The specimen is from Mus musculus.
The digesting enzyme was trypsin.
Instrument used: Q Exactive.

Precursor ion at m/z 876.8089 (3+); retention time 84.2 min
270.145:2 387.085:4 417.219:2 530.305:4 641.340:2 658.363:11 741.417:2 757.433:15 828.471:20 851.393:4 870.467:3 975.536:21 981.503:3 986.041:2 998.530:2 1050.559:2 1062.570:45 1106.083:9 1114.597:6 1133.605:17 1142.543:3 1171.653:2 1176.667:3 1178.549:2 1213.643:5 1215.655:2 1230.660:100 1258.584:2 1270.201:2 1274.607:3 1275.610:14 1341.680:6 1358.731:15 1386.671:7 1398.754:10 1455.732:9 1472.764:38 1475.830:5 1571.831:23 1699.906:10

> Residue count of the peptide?
Peptide length = 25 residues.

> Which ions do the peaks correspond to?
b3-H2O 270.145
y4 417.219
y5 530.305
y6-NH3 641.340
y6 658.363
y7 757.433
y8 828.471
y9 975.536
b19(2+) 986.041
y20(2+) 1050.559
y10 1062.570
y21-NH3(2+) 1106.083
y21(2+) 1114.597
y11 1133.605
y12-NH3 1213.643
y12 1230.660
y13-NH3 1341.680
y13 1358.731
b13 1398.754
y14-NH3 1455.732
y14 1472.764
y15 1571.831
y16 1699.906

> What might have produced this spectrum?
VTSLQETGLKVNQPASFAVQLNGAR (0.99)

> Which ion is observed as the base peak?
The peak at m/z 1230.660 is assigned to y12, which represents the last 12 residues (PASFAVQLNGAR), charge 1+.

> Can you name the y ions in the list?
y4, y5, y6, y7, y8, y9, y10, y11, y12, y13, y14, y15, y16, y20 and y21.

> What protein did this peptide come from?
Filamin-C (Flnc, Q8VHX6), residues 2414 to 2438.